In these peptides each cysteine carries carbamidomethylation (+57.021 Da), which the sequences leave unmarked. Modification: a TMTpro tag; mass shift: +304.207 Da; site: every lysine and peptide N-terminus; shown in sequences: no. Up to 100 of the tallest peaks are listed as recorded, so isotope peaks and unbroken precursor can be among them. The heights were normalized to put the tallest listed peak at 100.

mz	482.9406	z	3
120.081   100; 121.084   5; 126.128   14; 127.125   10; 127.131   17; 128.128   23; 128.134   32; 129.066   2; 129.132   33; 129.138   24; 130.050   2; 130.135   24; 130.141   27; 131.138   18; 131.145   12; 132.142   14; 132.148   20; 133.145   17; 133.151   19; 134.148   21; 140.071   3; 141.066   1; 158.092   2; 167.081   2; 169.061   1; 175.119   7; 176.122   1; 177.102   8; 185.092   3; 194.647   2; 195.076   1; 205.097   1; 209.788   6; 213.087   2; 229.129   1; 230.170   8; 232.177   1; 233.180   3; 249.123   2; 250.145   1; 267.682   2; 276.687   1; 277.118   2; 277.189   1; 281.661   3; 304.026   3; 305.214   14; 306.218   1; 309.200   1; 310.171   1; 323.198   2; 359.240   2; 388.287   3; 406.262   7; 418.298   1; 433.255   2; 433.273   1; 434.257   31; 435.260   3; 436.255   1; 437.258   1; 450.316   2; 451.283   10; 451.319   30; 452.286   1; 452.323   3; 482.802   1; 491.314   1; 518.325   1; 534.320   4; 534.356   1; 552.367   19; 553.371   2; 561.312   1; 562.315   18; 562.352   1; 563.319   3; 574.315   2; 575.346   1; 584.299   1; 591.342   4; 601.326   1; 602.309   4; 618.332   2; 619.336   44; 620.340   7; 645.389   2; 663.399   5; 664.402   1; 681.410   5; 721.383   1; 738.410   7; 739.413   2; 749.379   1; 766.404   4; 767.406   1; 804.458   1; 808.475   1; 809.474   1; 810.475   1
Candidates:
1) EQGFETK - almost certain
Molecular formula: C52[13C]14H105N11[15N]4O20
Theoretical neutral mass: 1445.8011 Da
Matched intensity: 87%
Bond coverage: 6 of 6
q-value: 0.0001
Protein: Adenosine kinase (Adk, Q64640)
Location: 249-255
Taxon: Rattus norvegicus
Neutral mass: 1445.800 Da
Order taken from the database: none
Peak assignments: 120.081 imm(F) | 121.084 imm(F) isotope | 126.128 reporter ion | 127.125 reporter ion | 127.131 reporter ion | 128.128 reporter ion | 128.134 reporter ion | 129.132 reporter ion | 129.138 reporter ion | 130.135 reporter ion | 130.141 reporter ion | 131.138 reporter ion | 131.145 reporter ion | 132.142 reporter ion | 132.148 reporter ion | 133.145 reporter ion | 133.151 reporter ion | 134.148 reporter ion | 177.102 int GF-CO | 205.097 int GF | 249.123 int FE-CO | 267.682 y2-H2O++ | 276.687 y2++ | 277.118 int FE | 305.214 tag ion | 306.218 tag ion isotope | 406.262 a1 | 434.257 b1 | 435.260 b1 isotope | 451.319 y1 | 452.323 y1 isotope | 534.320 a2 | 534.356 y2-H2O | 552.367 y2 | 553.371 y2 isotope | 562.315 b2 | 563.319 b2 isotope | 591.342 a3 | 601.326 b3-H2O | 602.309 b3-NH3 | 619.336 b3 | 620.340 b3 isotope | 663.399 y3-H2O | 664.402 y3-H2O isotope | 681.410 y3 | 738.410 a4 | 739.413 a4 isotope | 749.379 b4-NH3 | 766.404 b4 | 767.406 b4 isotope

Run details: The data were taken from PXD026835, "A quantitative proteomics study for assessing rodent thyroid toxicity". Species: Rattus norvegicus. Protease used: trypsin. Tandem mass spectra were obtained on Q Exactive HF by means of HCD fragmentation.